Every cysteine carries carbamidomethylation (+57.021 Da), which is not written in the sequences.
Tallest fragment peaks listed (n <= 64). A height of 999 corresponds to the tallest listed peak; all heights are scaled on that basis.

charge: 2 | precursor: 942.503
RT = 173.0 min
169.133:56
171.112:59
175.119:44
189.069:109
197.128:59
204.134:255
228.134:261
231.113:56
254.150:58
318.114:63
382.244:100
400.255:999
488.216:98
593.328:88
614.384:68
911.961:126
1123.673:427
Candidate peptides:
1. AVGMELCPELGITIPVGK (confidence 90%)
Monoisotopic mass: 1882.9896 Da
Bonds covered: 7 of 17
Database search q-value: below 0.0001
Protein's organism: Pseudomonas aeruginosa
Precursor neutral mass: 1882.991 Da
Residues the ladder does not order: A1-V2, M4-E5, L6-C7, P8-I12, T13-I14, P15-V16, G17-K18
Peaks accounted for: 204.134 y2; 400.255 y4; 614.384 y6; 1123.673 y11; 171.112 b2; 228.134 b3; 488.216 b5; 382.244 y4-H2O; 169.133 int. PV-CO; 189.069 int. GM; 197.128 int. PV; 254.150 int. PVG; 318.114 int. GME

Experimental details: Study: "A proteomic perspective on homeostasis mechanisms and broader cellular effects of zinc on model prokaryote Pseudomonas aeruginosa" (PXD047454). The sample under study is from Pseudomonas aeruginosa PAO1. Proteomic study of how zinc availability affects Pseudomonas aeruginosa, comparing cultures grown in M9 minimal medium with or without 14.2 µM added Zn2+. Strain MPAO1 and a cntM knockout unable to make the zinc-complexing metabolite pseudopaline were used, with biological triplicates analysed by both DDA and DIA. Cell pellets lysed in HEPES/SDS, benzonase, DTT/iodoacetamide, magnetic bead (SP3-like) clean-up, trypsin digestion; C18 nanoLC 240-min gradient on Q Exactive, DDA top10 and DIA 24 m/z windows. Conditions of this sample: material: cells; medium: M9 minimal medium; time: 16 h (mid-log phase). Digestion was done with trypsin. Spectra from Q Exactive.